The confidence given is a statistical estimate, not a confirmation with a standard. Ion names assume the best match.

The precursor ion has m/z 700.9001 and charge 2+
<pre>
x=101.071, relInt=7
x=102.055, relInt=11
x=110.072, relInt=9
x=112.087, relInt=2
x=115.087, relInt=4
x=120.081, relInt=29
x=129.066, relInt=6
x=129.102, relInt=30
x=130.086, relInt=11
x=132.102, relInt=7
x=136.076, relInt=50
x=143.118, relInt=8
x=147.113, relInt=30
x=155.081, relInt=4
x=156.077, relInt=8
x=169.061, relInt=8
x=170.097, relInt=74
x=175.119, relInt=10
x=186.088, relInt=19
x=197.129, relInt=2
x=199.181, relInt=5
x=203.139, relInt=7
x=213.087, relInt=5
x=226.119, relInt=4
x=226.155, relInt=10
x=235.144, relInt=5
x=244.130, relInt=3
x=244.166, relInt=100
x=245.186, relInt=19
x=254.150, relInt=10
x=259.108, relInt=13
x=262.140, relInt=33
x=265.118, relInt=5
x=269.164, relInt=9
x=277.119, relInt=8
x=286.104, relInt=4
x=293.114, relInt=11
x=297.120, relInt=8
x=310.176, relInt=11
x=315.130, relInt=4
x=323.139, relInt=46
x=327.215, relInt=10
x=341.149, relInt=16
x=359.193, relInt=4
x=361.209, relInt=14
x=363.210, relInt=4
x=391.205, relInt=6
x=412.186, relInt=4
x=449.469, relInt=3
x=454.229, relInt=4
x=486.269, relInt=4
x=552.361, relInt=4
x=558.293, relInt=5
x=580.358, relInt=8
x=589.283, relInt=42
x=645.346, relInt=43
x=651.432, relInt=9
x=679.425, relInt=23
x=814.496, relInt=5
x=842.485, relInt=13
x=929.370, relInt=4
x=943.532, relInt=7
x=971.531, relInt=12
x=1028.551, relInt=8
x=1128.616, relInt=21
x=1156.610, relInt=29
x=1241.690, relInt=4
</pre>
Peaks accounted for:
101.071  imm(Q)
102.055  imm(E)
112.087  imm(R-17)
132.102  y1
136.076  imm(Y)
143.118  a2
245.186  y2
254.150  int. PGV
297.120  int. EGQ-18
315.130  int. EGQ
327.215  b3
486.269  b9^2+
552.361  a6
580.358  b6
651.432  a7
679.425  b7
814.496  a8
842.485  b8
943.532  a9
971.531  b9
1028.551  b10
1128.616  a11
1156.610  b11
Assignment: GLRPGVVYEGQLI
Assignment confidence: 0.99
Mods: none
Chemical formula: C64H105N17O18
Precursor error: +2.4 ppm
Bonds covered: 8 of 12
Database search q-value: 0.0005
Protein match: Fibronectin (FN1, Q28377)
Residues: 670-682
Measured neutral mass: 1399.786 Da
Peptide ends: one end was not made by the enzyme
Order taken from the database: G1-R3, P4-V6

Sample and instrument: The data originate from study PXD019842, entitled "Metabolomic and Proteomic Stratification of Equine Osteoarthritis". Organism: Equus caballus. The sample: material: synovial fluid; extract: ProteoMiner depleted. For digestion, trypsin was used. MS instrument: Q Exactive.